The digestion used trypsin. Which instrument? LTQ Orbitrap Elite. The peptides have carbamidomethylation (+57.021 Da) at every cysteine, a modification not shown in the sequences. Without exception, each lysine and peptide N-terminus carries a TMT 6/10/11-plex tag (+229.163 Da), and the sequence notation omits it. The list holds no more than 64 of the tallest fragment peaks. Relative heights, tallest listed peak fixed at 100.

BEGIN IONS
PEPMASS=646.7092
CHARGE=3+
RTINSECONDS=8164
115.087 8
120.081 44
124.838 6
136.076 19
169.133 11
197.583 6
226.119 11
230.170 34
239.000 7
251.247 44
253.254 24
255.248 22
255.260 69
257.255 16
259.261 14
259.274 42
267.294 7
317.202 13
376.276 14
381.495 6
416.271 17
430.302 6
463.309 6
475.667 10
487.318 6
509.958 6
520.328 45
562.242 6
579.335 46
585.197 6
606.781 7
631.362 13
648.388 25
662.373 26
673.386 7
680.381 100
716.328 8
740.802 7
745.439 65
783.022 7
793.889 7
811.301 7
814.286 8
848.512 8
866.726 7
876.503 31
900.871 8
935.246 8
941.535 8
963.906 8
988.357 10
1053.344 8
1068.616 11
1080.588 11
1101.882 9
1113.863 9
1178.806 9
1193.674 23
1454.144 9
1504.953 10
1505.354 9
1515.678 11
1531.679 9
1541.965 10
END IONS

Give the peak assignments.
- 376.28: y1 +K
- 463.31: y2 +S
- 520.33: y3 +G
- 648.39: y4 +Q
- 745.44: y5 +P
- 317.20: b1 +S
- 416.27: b2 +V
- 579.34: b3 +Y
- 680.38: b4 +T
- 876.50: b6 +PV
- 1080.59: b8 +FG
- 1193.67: b9 +I
- 631.36: y4-NH3
- 662.37: b4-H2O
- 848.51: a6
- 226.12: internal-PQ
- 120.08: imm F
- 136.08: imm Y
- 230.17: cleaved tag

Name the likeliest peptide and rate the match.
SVYTPVFGIPQGSK 99%

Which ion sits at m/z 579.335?
m/z 579.335 = b3; the first 3 residues (SVY), charge 1+.

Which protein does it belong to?
Arachidonate 5-lipoxygenase (MGAL_10B037563, A0A8B6EVT8), residues 201 to 214; the same sequence is also encoded elsewhere (other genes: 1).

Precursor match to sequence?
The calculated m/z equals 646.7082; accordingly, the error equals +1.5 ppm.

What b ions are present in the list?
b1, b2, b3, b4, b6, b8 and b9.